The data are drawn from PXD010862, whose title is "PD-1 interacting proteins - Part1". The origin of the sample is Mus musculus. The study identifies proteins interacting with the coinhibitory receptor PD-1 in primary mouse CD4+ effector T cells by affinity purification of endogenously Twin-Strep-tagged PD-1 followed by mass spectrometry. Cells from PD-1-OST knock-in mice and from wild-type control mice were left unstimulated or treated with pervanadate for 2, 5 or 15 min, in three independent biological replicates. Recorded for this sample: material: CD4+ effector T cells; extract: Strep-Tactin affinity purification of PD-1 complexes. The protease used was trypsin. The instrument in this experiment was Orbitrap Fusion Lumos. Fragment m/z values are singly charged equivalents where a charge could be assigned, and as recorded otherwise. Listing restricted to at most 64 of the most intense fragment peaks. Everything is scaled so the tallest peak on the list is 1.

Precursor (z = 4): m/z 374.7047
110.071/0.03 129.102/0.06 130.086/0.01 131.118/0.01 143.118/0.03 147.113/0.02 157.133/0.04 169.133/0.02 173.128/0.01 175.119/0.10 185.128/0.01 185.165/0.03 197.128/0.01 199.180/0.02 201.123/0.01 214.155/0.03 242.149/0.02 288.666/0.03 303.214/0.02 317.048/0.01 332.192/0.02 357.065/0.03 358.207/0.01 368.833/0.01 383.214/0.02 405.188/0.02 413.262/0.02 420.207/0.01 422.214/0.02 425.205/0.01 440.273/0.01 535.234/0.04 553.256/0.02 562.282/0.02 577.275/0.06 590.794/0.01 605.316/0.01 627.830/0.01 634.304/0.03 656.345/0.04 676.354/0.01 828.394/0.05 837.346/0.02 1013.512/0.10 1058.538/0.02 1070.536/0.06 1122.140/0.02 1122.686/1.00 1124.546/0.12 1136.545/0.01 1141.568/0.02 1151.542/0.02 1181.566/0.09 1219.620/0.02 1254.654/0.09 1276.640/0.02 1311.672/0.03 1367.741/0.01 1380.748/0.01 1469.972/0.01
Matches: {"(cam)-ALLQGKGDSEHKR": "good, 85%", "another sequence or form": "speculative, 15%"}
PTMs: carbamidomethylation on the N-terminus
Calculated monoisotopic mass: 1494.7903 Da
Precursor mass error: -0.4 ppm
Matched intensity: 25%
Bond coverage: 9 of 12
From protein: Myosin-9 (Myh9, Q8VDD5)
Protein positions: 1235-1247
Species: Mus musculus
Precursor neutral mass: 1494.790 Da
Peak identities: immonium H (110.071), y1 (175.119), a2 (214.155), b2 (242.149), y2 (303.214), y3 (440.273), y10-H2O(2+) (562.282), y11(2+) (627.830), y5 (656.345), y7 (828.394), y9 (1013.512), y10-NH3 (1124.546), y10 (1141.568), y11 (1254.654), y12 (1367.741)